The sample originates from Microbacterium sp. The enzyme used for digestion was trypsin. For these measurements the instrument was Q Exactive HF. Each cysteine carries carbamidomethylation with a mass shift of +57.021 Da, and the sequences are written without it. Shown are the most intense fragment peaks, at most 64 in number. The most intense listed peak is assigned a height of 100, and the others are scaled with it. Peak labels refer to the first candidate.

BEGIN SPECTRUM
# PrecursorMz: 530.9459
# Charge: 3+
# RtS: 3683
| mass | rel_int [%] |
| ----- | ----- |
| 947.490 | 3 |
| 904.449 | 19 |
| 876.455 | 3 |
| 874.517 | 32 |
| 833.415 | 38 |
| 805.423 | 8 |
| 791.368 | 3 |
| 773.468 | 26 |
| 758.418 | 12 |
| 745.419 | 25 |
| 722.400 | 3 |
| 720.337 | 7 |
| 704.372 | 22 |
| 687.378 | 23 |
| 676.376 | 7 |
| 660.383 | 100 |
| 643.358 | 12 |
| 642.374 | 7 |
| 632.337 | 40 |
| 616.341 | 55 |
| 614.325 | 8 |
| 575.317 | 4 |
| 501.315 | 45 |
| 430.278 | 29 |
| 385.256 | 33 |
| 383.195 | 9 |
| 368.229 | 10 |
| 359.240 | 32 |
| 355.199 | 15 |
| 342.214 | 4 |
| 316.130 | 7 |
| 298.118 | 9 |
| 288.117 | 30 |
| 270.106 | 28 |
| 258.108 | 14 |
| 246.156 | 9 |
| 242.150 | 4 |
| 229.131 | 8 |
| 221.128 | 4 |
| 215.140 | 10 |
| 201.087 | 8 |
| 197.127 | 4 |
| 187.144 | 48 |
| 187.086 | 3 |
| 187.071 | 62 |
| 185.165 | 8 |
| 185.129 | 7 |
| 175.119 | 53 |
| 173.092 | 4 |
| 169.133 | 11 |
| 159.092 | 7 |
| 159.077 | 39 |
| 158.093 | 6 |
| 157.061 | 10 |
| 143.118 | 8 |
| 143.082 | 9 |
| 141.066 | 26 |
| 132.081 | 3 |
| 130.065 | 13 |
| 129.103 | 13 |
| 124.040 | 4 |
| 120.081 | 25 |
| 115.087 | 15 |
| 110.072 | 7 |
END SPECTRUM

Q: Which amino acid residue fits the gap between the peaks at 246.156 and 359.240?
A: A residue mass of 113.084, that of leucine or isoleucine (L/I), matches the observed gap of 113.084.

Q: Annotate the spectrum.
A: 120.08 = immonium F, 158.09 = y1-NH3, 175.12 = y1, 229.13 = y2-NH3, 246.16 = y2, 258.11 = internal-AAD, 342.21 = y3-NH3, 359.24 = y3, 430.28 = y4, 501.32 = y5, 616.34 = y6, 676.38 = a6, 687.38 = y7, 704.37 = b6, 758.42 = y8, 805.42 = a7, 833.42 = b7, 876.46 = a8, 904.45 = b8

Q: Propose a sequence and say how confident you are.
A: LDRTFAEAADAALAR (near certain)
Apparently also in the isolation window: GETIQFPLR [z=2] - 187.07 = b2, 288.12 = b3, 385.26 = y3, 660.38 = y5, 773.47 = y6, 874.52 = y7